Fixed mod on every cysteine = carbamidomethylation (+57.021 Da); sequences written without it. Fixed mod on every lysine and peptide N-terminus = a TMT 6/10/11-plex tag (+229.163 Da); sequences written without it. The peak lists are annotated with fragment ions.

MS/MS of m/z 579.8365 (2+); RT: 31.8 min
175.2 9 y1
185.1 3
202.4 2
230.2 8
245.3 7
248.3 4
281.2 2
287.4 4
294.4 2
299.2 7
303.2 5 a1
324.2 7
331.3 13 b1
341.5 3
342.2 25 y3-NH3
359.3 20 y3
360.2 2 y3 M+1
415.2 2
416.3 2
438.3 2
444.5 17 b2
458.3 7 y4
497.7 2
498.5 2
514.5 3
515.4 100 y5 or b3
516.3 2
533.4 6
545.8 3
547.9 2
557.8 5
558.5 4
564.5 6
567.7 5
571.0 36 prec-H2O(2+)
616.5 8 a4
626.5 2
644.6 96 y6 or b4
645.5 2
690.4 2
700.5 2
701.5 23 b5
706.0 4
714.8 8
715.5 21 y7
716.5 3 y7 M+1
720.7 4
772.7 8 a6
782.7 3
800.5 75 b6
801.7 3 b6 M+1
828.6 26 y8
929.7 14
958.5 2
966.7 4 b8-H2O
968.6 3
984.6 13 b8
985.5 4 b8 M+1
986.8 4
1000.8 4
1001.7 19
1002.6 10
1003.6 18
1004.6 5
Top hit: TLAEGVPSR
Conf.: almost certain, 99%
PTMs: only the fixed ones; Molecular formula: C47[13C]4H88N13[15N]O16; Calculated monoisotopic mass: 1157.6607 Da; Error: -2.0 ppm; Matched intensity: 72%; Cleavages seen: 5 of 8; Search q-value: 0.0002

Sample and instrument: Species sampled: Mus musculus. Recorded for this sample: strain: Diversity Outbred; material: heart; mixed in run: 10 mice of ages 6, 12 and 18 months, both sexes. Protease: trypsin. The peptide ions were fragmented by CID; the mass spectrometer was Orbitrap Fusion. MS2 resolution: low (0.5 m/z tolerance).